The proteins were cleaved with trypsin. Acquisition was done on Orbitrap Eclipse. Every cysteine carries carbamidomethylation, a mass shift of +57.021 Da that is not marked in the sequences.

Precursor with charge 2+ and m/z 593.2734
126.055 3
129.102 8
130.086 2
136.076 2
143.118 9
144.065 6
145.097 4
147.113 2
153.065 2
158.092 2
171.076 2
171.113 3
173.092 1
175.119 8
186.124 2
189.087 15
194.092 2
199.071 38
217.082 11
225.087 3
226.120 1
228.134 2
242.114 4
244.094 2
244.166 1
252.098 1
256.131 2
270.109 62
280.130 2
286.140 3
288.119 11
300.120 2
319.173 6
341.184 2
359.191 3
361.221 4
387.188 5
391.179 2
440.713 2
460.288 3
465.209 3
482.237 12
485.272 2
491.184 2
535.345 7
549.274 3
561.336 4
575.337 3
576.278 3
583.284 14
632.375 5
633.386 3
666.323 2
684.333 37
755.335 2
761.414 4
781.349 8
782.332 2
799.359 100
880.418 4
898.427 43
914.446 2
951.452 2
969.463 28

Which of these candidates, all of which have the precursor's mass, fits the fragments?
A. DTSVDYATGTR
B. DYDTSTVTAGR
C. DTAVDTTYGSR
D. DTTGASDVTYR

C: DTAVDTTYGSR. How many b and y ions match? 3 for A, 2 for B, 11 for C and 3 for D.

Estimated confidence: 99%
Fragment assignments: 136.076 Imm-Y; 143.118 internal AV-CO; 145.097 internal TA-CO; 158.092 y1-NH3; 171.113 internal AV; 173.092 internal TA; 175.119 y1; 189.087 a2; 199.071 b2-H2O; 217.082 b2; 270.109 b3-H2O; 286.140 internal AVD; 288.119 b3; 319.173 y3; 359.191 a4; 387.188 b4; 391.179 y7-H2O++; 440.713 y8-H2O++; 465.209 y4-NH3; 482.237 y4; 583.284 y5; 666.323 y6-H2O; 684.333 y6; 781.349 y7-H2O; 782.332 y7-NH3; 799.359 y7; 880.418 y8-H2O; 898.427 y8; 951.452 y9-H2O; 969.463 y9